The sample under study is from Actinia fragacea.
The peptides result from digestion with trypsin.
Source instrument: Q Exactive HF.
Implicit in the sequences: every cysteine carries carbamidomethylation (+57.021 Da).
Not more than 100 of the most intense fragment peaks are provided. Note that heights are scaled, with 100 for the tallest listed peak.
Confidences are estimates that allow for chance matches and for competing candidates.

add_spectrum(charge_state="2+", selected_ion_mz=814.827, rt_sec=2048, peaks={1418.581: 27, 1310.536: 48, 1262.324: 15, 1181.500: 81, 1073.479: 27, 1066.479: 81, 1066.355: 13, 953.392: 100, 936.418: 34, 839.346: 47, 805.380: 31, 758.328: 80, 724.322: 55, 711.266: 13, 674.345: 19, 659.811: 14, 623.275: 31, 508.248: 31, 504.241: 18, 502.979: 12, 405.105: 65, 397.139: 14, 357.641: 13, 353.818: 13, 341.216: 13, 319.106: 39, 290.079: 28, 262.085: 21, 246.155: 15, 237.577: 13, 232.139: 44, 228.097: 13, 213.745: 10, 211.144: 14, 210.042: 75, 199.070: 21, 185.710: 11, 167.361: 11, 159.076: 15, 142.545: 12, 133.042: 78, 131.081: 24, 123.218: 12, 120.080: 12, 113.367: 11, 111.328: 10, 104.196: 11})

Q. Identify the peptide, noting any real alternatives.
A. SACEDLNDTDFEGR
Estimated confidence: 99%

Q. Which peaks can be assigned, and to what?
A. 953.392 y8, 1066.479 y9, 1181.500 y10, 133.042 Imm-C(cam), 405.105 int(CED), 724.322 y6, 1310.536 y11, 839.346 y7, 232.139 y2, 319.106 b3, 508.248 y4, 623.275 y5, 290.079 int(CE), 131.081 a2, 262.085 int(CE-CO), 159.076 b2, 120.080 Imm-F

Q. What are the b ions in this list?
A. b2 and b3.

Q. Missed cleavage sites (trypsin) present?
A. No site was missed.

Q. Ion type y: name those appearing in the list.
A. y2, y4, y5, y6, y7, y8, y9, y10 and y11.

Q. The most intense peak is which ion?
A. The identity of the m/z 953.392 peak is y8: the last 8 residues (NDTDFEGR), charge 1+.